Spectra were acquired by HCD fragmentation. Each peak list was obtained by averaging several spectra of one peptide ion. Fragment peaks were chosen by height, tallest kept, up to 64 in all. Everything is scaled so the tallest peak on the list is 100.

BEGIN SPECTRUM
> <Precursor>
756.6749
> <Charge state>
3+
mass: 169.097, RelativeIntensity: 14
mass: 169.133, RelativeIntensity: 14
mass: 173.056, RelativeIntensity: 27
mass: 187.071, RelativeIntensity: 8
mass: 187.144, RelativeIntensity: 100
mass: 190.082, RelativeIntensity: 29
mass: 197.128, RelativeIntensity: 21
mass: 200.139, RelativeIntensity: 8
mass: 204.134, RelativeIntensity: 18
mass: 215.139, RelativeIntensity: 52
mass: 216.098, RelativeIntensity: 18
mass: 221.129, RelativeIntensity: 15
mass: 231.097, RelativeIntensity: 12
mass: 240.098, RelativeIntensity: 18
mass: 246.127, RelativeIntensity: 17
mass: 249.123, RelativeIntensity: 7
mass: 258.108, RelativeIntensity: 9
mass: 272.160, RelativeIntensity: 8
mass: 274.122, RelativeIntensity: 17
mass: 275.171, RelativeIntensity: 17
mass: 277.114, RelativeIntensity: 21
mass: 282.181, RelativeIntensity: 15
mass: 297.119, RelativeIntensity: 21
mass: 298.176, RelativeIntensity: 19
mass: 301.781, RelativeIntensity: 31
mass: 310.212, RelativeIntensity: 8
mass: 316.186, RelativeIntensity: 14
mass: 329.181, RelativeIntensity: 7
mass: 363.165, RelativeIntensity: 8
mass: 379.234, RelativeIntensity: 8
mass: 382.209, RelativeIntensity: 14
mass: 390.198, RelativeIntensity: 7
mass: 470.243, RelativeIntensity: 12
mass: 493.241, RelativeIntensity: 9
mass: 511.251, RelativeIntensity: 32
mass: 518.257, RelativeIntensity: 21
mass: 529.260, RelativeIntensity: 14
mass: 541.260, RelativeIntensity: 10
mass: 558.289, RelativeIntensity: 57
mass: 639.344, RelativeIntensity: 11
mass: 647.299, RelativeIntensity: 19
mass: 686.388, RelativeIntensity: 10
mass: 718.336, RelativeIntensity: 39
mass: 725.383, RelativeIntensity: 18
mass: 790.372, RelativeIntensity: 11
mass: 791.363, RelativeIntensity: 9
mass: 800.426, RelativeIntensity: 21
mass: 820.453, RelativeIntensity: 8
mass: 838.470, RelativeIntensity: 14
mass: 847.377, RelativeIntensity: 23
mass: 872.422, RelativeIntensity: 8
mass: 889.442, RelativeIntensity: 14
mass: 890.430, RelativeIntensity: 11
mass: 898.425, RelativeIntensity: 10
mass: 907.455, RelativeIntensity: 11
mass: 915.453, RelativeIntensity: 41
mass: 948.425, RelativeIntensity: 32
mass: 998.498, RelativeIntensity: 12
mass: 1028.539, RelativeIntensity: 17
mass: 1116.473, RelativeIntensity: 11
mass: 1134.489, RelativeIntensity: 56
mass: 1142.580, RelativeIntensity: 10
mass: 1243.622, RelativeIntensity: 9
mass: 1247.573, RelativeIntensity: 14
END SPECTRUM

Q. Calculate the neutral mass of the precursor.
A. (m/z − 1.00728) × 3 = 2267.003 Da.

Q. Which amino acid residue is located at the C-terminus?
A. Lysine, written K.

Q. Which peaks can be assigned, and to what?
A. 204.13: y2 +GK, 275.17: y3 +A, 518.26: y5 +NE, 647.30: y6 +E, 718.34: y7 +A, 847.38: y8 +E, 948.43: y9 +T, 1247.57: y12 +IGE, 258.11: b2 +EQ, 240.10: b2-H2O, 297.12: b3-H2O, 511.25: b5-H3PO4, 820.45: b8-H3PO4, 274.12: internal-CIG, 310.21: internal-PVL

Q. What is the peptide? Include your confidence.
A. EQGLT[+79.9663]PVLCIGETEAENEAGK [firm, 99%]

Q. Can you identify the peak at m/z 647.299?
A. The peak at m/z 647.299 belongs to y6, i.e. the last 6 residues (ENEAGK), charge 1+.

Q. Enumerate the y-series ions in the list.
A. y2, y3, y5, y6, y7, y8, y9 and y12.

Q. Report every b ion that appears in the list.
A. b2.

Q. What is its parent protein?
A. Triosephosphate isomerase (tpiA, P0A858), residues 118 to 138.